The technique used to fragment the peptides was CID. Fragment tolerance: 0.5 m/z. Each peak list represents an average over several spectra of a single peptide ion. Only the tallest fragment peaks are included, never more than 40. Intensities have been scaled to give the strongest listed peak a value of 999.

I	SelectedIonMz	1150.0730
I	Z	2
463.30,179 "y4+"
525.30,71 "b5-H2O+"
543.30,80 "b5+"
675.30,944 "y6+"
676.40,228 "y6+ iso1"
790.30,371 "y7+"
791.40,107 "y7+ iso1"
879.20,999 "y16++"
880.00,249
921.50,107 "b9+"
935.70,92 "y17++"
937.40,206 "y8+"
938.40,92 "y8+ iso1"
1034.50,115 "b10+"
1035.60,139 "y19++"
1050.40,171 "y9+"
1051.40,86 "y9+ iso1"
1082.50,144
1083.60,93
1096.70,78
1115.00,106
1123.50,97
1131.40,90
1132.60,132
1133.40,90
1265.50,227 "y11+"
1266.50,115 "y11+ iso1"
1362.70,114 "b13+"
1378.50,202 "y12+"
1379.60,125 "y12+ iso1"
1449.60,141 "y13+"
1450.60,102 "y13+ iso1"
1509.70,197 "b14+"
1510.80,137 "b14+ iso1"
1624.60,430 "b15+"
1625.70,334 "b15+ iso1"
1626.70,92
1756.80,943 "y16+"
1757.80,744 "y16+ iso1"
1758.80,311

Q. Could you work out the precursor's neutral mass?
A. Using (m/z − 1.00728) × 2, the mass is 2298.131 Da.

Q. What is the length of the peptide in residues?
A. A total of 21 residues.

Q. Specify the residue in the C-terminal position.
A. R (arginine).

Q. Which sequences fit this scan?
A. TQAELPPLALSQLFDPDAC(+57.02)GR [near certain]

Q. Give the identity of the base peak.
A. For m/z 879.20, the assignment is y16++: the last 16 residues (PPLALSQLFDPDACGR), charge 2+.